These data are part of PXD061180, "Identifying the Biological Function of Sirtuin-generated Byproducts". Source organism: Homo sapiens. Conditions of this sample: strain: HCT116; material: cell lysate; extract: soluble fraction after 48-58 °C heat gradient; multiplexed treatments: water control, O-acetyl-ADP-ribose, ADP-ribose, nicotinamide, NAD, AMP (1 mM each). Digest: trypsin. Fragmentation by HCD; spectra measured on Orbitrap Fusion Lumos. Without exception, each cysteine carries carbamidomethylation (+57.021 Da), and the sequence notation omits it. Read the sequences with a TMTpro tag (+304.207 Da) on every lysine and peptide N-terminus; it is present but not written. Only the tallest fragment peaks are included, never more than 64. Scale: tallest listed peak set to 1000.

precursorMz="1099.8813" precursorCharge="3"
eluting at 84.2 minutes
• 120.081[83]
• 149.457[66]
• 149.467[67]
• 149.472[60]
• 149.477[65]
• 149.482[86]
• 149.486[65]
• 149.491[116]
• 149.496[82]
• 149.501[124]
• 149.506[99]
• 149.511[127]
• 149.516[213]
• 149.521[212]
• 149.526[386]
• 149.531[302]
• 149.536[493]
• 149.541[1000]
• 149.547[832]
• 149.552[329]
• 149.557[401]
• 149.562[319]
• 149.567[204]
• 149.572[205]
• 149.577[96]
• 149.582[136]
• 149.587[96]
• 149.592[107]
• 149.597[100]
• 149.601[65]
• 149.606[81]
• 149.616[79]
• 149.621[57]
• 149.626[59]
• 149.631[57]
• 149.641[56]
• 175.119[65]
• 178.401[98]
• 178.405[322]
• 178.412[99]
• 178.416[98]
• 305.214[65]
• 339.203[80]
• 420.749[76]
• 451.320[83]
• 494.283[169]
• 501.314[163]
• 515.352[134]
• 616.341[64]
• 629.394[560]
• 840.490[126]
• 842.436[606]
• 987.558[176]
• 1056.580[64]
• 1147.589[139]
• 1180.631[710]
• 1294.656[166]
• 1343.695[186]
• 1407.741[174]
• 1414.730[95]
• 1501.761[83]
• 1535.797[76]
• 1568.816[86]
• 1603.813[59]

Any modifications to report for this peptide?
No.

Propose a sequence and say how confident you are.
PLNPNFCFLQCTSAYPLQPEDVNLR
Reliability: 99%

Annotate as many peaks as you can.
imm F (120.081), y(1) (175.119), whole tag (305.214), internal PLQ (339.203), y(4) (501.314), b(2) (515.352), y(5) (616.341), b(3) (629.394), b(5) (840.490), y(7) (842.436), b(6) (987.558), b(7) (1147.589), y(10) (1180.631), b(8) (1294.656), y(11) (1343.695), b(9) (1407.741), y(12) (1414.730), y(13) (1501.761), b(10) (1535.797)

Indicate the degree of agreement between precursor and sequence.
Error -1.9 ppm vs. calculated m/z 1099.8834.

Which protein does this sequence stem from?
N-acetylneuraminate-9-phosphate synthase (NANS, Q9NR45), residues 174 to 198.

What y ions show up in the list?
y1, y4, y5, y7, y10, y11, y12 and y13.

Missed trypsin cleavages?
Count: 0.